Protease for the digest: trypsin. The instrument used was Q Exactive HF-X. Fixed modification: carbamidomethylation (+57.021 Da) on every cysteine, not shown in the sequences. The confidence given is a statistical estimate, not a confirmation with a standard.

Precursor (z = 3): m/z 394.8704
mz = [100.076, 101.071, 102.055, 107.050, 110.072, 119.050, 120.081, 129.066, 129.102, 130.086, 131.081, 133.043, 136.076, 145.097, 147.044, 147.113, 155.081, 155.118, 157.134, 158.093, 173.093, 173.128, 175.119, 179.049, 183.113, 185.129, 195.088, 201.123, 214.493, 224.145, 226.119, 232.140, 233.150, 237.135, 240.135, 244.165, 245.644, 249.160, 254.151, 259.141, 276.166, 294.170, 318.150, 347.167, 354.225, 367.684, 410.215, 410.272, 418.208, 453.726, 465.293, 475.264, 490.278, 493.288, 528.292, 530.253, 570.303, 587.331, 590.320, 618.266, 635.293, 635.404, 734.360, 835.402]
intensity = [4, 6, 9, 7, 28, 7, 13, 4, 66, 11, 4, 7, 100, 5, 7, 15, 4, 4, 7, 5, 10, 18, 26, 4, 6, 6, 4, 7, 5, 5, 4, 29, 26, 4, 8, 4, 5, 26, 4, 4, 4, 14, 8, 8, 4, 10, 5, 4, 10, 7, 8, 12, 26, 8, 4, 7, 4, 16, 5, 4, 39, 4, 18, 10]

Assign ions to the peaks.
ion	m/z
y1+	175.119
y2+	232.140
y3+	347.167
y4+	475.264
y5+	635.293
y5++	318.150
y6+	734.360
y6++	367.684
y7+	835.402
y7++	418.208
y8++	453.726
y1-NH3+	158.093
y5-NH3+	618.266
b2-H2O+	259.141
a2+	249.160
internal-AT-CO	145.097
internal-AT-H2O	155.081
internal-LA-CO	157.134
internal-AT	173.093
internal-TV-CO	173.128
internal-TV-H2O	183.113
internal-LA	185.129
internal-TV	201.123
imm C(cam)	133.043
imm Y	136.076

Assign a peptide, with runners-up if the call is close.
{"YLATVCKDGR": "confident, 99%"}